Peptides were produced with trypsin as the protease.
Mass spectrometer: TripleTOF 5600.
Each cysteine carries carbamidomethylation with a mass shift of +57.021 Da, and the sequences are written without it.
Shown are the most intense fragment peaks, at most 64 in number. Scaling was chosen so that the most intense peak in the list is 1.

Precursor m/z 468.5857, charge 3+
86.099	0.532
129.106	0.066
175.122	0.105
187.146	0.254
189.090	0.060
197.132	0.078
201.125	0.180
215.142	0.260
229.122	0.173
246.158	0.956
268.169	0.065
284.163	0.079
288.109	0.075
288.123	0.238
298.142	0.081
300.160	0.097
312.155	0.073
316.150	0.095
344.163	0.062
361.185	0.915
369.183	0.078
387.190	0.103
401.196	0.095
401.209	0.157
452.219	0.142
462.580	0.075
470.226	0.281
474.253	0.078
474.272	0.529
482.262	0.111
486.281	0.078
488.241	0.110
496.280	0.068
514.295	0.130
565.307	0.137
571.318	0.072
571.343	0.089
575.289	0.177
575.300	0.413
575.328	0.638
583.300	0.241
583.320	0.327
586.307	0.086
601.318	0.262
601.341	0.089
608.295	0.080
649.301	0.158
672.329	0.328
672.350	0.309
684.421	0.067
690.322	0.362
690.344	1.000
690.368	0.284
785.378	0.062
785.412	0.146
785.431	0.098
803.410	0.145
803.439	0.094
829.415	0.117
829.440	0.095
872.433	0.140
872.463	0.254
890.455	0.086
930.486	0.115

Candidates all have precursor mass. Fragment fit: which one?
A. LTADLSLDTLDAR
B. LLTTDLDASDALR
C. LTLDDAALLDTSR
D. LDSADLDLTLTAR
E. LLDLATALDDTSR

Answer A: LTADLSLDTLDAR. Matched b and y ions: 13 for A, 4 for B, 2 for C, 5 for D and 1 for E.

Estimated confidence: 99%
Assigned peaks: 690.344 y6 | 246.158 y2 | 361.185 y3 | 575.328 y5 | 86.099 imm(L/I) | 474.272 y4 | 672.329 y6-H2O | 601.318 b6 | 215.142 b2 | 187.146 a2 | 583.300 b6-H2O | 288.123 int TAD | 201.125 int LS | 229.122 y4-NH3^2 | 401.209 b4 | 785.412 y7-H2O | 872.433 y8-H2O | 514.295 b5 | 930.486 b9 | 175.122 y1 | 387.190 int ADLS | 300.160 int ADL | 829.440 b8 | 803.439 y7 | 890.455 y8 | 586.307 y11-H2O^2 | 197.132 b2-H2O | 462.580 p-H2O^3 | 496.280 b5-H2O | 268.169 b3-H2O | 344.163 y3-NH3